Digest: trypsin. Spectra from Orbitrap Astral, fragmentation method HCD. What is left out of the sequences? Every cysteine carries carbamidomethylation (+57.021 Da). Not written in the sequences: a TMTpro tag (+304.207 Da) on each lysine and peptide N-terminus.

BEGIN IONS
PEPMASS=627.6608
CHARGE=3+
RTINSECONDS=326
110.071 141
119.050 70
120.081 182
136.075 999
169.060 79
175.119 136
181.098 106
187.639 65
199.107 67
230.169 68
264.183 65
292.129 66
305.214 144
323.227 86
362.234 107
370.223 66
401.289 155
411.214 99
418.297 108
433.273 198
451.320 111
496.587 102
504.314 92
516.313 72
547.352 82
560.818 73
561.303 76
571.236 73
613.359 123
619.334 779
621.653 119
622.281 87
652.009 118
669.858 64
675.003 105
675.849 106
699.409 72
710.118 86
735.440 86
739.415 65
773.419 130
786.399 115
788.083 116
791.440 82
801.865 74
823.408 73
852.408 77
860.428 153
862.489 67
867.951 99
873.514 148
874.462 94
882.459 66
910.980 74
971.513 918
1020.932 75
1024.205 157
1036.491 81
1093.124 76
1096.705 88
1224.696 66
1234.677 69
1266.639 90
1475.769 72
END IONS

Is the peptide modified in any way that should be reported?
The answer is no.

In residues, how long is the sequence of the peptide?
14 residues in total.

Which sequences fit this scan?
GAADYQPTEQDILR
Est. probability: 0.99

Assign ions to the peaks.
136.075 [immonium Y]; 175.119 [y1]; 181.098 [int(PT-18)]; 199.107 [int(PT)]; 292.129 [int(YQ)]; 305.214 [intact tag]; 362.234 [b1]; 401.289 [y3]; 433.273 [b2]; 504.314 [b3]; 516.313 [y4]; 571.236 [int(PTEQD)]; 619.334 [b4]; 621.653 [prec-18^3+]; 773.419 [y6]; 874.462 [y7]; 971.513 [y8]

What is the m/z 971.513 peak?
That's y8 at m/z 971.513, in other words the last 8 residues (PTEQDILR), charge 1+.

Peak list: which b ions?
b1, b2, b3 and b4.